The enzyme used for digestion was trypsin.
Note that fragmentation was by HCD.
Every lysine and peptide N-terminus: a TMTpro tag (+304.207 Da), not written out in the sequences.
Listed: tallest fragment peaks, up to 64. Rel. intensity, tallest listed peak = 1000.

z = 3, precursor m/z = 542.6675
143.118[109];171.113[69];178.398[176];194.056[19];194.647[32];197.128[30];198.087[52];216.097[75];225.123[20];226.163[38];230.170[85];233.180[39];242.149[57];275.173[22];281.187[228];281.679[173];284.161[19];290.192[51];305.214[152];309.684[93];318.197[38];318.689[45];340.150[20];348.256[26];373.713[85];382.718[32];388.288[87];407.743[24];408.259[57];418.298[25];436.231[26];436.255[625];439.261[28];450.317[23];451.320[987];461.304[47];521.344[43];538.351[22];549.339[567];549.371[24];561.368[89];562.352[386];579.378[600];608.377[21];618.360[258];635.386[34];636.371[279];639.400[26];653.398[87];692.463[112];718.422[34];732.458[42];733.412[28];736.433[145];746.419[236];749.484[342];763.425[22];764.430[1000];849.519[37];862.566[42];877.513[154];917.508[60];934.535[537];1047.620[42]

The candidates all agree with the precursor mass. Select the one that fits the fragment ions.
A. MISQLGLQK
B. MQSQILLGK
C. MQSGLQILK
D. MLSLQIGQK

Result: A, MISQLGLQK. In terms of matched b and y ions, the counts are 14 for A, 3 for B, 3 for C and 10 for D.

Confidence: 99%
Peak labels: 451.32 y1; 226.16 y1²⁺; 579.38 y2; 290.19 y2²⁺; 692.46 y3; 749.48 y4; 862.57 y5; 436.26 b1; 549.34 b2; 636.37 b3; 764.43 b4; 877.51 b5; 934.54 b6; 1047.62 b7; 561.37 y2-H2O; 562.35 y2-NH3; 281.68 y2-NH3²⁺; 732.46 y4-NH3; 618.36 b3-H2O; 746.42 b4-H2O; 917.51 b6-NH3; 408.26 a1; 521.34 a2; 608.38 a3; 736.43 a4; 849.52 a5; 143.12 int(LG-CO); 171.11 int(LG); 198.09 int(SQ-H2O); 216.10 int(SQ); 242.15 int(QL); 305.21 cleaved tag